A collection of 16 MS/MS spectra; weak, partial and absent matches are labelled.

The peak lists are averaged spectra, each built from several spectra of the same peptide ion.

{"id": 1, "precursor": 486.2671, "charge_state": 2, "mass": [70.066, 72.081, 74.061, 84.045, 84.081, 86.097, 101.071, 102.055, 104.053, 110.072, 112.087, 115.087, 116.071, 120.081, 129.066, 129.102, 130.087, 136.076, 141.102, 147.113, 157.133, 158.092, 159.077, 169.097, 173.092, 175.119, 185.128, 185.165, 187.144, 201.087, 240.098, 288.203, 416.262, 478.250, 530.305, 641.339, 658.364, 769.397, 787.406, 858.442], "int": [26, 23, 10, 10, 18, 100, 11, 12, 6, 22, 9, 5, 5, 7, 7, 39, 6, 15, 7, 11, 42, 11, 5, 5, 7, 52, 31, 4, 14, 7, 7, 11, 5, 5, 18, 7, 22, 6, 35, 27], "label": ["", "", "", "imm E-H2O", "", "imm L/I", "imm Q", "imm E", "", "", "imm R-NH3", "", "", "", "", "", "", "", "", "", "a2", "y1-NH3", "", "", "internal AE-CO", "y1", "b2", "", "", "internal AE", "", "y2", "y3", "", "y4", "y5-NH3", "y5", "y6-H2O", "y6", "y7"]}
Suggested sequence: LAEQNQLR (0.99)

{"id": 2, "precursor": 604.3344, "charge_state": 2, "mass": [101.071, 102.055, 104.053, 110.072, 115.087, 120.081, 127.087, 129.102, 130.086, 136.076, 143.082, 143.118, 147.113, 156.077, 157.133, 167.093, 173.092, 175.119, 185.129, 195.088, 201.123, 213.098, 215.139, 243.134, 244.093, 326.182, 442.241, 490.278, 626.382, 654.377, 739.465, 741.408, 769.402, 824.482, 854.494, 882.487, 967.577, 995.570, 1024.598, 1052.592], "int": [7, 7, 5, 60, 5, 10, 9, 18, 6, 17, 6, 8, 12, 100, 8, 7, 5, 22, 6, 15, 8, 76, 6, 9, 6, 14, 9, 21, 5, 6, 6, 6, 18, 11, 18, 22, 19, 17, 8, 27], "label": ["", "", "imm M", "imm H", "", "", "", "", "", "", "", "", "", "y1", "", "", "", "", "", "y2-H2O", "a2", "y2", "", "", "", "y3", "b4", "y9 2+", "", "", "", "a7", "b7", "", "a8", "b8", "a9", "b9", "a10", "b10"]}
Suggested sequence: LDGRPVMIIGH (0.99)

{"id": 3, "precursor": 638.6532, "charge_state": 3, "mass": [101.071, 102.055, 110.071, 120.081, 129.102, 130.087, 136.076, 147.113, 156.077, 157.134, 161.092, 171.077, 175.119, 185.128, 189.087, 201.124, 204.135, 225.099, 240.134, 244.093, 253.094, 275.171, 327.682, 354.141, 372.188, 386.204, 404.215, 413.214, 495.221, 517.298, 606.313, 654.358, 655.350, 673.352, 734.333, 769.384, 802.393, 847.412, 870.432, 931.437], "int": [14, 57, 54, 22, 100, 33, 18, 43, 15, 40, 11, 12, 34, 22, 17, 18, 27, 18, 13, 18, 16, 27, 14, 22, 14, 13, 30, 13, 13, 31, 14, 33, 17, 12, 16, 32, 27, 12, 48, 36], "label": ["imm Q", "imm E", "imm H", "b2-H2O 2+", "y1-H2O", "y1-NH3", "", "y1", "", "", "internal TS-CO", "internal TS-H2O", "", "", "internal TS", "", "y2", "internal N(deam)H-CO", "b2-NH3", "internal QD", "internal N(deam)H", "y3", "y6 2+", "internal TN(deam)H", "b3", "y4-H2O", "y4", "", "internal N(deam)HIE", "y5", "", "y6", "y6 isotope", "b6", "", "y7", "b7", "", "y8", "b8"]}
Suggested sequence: KQDLTSEEITN(deam)HIEAGK (0.99)

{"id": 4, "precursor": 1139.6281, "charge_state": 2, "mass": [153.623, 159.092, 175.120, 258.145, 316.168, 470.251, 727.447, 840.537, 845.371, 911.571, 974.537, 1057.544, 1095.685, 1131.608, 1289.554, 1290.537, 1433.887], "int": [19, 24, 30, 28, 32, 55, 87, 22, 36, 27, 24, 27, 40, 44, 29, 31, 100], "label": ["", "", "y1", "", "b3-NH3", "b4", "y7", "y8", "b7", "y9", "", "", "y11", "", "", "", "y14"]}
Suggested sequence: KGFHNC(cam)TPIQALALPLTLAGR (0.90)

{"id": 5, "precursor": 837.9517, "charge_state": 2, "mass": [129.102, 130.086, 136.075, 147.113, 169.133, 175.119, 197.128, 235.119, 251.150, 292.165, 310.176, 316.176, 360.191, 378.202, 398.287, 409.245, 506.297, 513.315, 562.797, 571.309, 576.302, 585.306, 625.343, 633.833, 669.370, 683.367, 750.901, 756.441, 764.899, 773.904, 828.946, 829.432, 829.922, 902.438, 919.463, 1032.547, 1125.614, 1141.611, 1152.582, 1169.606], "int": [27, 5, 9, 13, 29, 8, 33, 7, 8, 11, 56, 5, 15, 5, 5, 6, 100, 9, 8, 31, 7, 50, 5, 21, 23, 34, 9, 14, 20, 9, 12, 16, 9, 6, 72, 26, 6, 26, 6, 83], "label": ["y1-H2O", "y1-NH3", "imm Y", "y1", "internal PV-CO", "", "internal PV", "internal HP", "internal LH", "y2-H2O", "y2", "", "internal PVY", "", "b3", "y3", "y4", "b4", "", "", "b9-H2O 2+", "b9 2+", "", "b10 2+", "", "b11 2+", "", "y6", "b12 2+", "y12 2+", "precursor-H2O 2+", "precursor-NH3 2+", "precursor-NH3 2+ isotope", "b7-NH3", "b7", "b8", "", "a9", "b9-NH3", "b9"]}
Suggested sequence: KLRDQYDLHPVYK (0.99)

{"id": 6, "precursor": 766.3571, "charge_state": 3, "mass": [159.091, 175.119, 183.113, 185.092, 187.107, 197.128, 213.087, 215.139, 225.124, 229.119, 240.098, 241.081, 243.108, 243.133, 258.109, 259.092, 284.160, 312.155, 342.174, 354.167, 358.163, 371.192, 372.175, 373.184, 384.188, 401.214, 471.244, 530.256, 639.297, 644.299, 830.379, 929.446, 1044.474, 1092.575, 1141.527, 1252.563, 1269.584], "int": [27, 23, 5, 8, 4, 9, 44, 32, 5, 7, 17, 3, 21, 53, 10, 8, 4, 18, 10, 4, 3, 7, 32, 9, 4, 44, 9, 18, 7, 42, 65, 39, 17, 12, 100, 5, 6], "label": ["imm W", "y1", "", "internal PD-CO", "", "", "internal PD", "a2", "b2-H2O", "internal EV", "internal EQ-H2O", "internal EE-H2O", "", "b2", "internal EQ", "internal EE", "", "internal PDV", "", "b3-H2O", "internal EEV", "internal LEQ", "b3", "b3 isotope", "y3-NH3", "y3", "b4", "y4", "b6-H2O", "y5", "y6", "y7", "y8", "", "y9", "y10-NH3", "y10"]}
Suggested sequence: LEEVN(deam)AELEQPDVWNEPER (0.99)

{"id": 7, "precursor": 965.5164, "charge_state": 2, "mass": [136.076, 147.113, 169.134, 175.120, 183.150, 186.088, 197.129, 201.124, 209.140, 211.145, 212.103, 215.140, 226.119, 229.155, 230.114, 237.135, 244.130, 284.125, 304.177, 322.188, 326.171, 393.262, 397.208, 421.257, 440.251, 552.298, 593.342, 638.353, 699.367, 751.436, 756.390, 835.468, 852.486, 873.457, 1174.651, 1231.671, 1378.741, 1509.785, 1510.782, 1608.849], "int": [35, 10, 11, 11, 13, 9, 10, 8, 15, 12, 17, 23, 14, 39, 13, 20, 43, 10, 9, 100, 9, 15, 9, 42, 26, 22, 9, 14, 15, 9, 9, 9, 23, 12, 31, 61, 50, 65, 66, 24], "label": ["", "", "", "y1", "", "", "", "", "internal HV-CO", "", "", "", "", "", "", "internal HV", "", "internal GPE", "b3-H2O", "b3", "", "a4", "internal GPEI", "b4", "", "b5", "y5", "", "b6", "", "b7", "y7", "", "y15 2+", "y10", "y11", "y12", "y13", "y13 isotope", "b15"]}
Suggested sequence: LAHVMFGPEIIEVATFR (0.99)

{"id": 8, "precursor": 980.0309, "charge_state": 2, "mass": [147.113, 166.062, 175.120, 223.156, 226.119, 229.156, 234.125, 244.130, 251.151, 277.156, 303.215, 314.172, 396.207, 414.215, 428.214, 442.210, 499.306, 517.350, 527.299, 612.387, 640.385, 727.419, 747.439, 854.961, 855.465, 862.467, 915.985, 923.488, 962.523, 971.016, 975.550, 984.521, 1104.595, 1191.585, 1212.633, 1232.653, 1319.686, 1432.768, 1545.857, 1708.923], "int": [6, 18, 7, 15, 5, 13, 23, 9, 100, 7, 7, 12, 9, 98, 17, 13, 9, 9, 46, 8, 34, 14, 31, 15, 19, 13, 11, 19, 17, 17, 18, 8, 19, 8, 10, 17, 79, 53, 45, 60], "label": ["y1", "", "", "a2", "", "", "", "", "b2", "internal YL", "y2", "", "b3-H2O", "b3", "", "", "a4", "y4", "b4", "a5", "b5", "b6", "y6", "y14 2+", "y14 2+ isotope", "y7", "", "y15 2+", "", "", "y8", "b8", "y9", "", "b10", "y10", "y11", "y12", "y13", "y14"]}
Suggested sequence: LHYLLSQELDTETIRK (0.99)

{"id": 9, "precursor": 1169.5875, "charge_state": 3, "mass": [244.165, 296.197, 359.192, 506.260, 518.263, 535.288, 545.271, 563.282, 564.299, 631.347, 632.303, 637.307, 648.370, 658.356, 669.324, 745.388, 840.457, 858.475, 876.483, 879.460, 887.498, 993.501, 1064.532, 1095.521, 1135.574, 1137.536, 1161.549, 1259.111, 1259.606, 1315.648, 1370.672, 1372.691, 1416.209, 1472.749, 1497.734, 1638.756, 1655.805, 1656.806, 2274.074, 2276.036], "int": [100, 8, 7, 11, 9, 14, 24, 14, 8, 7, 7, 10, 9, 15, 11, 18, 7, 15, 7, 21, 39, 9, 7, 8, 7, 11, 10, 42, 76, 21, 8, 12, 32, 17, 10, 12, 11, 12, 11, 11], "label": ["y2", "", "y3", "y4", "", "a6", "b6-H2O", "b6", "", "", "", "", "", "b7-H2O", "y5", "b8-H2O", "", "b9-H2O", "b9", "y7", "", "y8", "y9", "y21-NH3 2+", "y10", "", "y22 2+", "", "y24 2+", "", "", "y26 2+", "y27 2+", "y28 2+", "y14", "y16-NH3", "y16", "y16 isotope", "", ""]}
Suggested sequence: LAGTGYLSILPVDQ(deam)GVEHSAGASFAANPLYFDPK (0.45); LAGTGYLSILPVDQGVEHSAGASFAAN(deam)PLYFDPK (0.45)
Localization is not certain.

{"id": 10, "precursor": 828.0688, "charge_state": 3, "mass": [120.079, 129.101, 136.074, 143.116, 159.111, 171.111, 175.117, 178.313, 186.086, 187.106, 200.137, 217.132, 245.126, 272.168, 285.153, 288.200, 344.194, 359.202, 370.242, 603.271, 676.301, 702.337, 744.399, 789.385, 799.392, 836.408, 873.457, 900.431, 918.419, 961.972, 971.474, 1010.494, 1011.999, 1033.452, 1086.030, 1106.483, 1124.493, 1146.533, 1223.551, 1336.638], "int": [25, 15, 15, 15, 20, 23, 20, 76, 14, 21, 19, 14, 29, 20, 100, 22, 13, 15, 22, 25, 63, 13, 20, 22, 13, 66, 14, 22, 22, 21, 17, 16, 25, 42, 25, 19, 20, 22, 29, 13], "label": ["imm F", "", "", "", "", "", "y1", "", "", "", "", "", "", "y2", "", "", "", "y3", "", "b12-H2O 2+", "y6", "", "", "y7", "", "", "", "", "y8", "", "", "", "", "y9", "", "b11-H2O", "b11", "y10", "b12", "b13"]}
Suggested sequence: KGFFEQAN(deam)GGSVLLDEIGEMSPR (0.99)

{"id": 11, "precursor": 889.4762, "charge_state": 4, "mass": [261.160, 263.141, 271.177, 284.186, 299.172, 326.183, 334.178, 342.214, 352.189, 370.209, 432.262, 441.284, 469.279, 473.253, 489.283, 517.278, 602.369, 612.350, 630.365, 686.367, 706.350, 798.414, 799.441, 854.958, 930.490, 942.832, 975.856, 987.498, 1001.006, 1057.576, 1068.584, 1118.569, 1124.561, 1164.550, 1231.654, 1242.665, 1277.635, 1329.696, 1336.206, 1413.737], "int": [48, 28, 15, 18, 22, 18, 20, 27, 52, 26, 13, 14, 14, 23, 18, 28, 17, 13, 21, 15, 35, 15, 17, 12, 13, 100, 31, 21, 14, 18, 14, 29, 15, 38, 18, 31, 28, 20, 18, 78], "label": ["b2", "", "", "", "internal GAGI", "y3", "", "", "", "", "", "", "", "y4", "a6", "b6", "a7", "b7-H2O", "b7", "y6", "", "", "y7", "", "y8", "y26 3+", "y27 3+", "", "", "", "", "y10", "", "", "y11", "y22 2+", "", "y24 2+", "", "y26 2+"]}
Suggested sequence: LFAGAGIVPASSPLGEWRETGVKLSTMLNVFGLH (0.90)

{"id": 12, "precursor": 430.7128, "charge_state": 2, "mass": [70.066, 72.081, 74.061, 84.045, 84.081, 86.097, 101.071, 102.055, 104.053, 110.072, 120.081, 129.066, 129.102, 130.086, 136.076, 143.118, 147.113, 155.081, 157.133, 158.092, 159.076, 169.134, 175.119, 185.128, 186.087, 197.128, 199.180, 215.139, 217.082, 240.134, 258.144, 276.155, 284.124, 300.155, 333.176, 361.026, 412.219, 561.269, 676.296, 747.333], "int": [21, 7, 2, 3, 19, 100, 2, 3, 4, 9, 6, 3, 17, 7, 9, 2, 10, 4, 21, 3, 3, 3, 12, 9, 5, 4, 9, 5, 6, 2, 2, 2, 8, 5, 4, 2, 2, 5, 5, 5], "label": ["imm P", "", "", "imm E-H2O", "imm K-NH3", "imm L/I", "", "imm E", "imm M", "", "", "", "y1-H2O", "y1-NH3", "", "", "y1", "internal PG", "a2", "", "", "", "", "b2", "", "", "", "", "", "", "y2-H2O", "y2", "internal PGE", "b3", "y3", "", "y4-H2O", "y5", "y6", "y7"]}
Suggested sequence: LADMPGEK (0.99)

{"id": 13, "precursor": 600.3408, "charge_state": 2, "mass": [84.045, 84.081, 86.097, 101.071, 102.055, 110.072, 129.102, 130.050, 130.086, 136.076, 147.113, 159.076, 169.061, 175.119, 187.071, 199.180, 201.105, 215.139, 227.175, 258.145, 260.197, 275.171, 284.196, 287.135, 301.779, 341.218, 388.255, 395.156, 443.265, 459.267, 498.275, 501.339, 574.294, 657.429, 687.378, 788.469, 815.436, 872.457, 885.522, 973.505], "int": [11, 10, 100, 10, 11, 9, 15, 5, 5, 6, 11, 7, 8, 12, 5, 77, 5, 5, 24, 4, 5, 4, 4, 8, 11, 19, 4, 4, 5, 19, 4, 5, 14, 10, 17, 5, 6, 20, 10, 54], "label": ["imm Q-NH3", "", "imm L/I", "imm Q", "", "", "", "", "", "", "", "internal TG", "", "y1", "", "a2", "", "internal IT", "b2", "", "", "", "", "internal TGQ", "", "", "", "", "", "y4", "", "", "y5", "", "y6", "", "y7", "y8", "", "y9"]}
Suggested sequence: LITGQLDNGLR (0.99)

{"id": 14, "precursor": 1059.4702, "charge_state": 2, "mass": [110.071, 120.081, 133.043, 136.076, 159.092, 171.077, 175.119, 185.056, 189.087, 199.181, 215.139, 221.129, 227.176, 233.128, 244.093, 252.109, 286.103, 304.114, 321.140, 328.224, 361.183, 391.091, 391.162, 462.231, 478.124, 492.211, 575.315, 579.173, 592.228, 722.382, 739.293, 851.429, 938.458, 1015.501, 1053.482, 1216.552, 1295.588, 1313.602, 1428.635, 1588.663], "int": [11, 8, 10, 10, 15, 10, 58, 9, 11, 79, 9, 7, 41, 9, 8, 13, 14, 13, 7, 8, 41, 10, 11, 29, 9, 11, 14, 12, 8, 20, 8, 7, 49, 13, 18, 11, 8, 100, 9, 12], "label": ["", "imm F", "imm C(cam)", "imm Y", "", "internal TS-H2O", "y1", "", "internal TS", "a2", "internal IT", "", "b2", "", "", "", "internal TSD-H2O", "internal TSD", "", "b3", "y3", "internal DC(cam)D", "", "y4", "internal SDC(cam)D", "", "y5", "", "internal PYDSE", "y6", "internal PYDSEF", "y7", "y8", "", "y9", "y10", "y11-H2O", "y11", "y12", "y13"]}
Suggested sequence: LITSDC(cam)DPYDSEFITGER (0.99)

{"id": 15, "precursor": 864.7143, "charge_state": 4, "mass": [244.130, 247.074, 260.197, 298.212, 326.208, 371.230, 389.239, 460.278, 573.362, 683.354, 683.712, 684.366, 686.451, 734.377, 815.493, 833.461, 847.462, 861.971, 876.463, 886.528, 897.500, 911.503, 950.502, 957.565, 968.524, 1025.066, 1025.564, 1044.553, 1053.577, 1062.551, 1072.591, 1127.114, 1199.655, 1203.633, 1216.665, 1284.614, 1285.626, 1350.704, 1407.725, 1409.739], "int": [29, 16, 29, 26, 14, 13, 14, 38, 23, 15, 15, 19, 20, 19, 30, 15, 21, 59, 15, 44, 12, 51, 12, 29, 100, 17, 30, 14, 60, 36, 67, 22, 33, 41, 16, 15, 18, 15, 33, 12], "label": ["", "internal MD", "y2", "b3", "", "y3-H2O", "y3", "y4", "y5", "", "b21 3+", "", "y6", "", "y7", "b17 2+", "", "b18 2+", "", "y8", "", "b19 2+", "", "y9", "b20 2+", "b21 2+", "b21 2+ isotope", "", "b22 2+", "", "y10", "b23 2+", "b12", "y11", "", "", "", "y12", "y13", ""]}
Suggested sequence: LALVGDAAHTIHPLAGQGVNLGFMDAAELIAELK (0.99)

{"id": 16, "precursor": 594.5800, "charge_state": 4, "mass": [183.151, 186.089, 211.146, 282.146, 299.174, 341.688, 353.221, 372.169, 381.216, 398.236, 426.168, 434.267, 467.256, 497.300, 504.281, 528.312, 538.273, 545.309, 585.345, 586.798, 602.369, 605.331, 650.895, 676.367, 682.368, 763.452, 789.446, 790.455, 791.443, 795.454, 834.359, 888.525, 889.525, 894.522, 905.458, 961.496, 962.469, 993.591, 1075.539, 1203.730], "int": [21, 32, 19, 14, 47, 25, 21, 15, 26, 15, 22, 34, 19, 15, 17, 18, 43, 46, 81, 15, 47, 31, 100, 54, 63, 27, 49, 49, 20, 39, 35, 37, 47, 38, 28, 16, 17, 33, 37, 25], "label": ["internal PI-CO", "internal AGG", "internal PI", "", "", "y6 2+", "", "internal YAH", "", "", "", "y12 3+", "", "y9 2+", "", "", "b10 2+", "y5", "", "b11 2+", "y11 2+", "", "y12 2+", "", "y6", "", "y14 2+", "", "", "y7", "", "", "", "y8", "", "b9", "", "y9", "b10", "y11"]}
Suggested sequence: LKYAHAGGYNPPIVVIHGNQVK (0.90)

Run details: Sample species: Escherichia coli. Which fragmentation method? HCD.